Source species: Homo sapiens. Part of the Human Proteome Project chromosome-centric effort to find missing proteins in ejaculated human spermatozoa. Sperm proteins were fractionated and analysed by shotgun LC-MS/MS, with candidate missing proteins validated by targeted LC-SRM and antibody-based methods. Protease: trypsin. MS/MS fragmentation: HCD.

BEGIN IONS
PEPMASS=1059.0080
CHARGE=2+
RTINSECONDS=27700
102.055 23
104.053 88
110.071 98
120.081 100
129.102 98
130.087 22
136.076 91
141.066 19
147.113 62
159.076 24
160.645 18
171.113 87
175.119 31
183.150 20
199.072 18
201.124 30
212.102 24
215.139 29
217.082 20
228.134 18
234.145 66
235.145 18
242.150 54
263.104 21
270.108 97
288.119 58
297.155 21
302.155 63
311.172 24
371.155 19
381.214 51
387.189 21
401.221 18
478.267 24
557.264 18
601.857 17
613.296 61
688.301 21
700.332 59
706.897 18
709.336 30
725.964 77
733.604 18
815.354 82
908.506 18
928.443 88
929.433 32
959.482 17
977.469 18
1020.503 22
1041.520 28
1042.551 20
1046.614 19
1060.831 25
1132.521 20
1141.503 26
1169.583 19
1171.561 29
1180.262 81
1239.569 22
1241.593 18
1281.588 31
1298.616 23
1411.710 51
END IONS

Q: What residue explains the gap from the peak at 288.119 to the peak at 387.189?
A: Gap 99.070: valine (V), residue mass 99.068.

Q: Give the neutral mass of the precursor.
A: Neutral mass = 2 × (m/z − 1.00728) = 2116.001 Da.

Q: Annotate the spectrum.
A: y1 +K (147.113); y2 +S (234.145); y3 +F (381.214); y5 +TM (613.296); y6 +S (700.332); y7 +D (815.354); y8 +L (928.443); y9 +L (1041.520); y11 +QE (1298.616); y12 +L (1411.710); b2 +AS (159.076); b3 +E (288.119); b4 +V (387.189); y1-H2O (129.102); y1-NH3 (130.087); y11-NH3 (1281.588); b2-H2O (141.066); b3-H2O (270.108); b6-H2O (557.264); b7-H2O (688.301); b9-H2O (929.433); b11-H2O (1171.561); SE-H2O internal (199.072); VT internal (201.124); SE internal (217.082); LQ internal (242.150); imm E (102.055); imm M (104.053); imm F (120.081)

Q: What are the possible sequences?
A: ASEVTSMLQELLDSTMFSK (almost certain)

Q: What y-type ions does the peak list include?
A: y1, y2, y3, y5, y6, y7, y8, y9, y11 and y12.

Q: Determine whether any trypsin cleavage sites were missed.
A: None.

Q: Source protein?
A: Protein FAM186B (FAM186B, Q8IYM0), residues 209 to 227.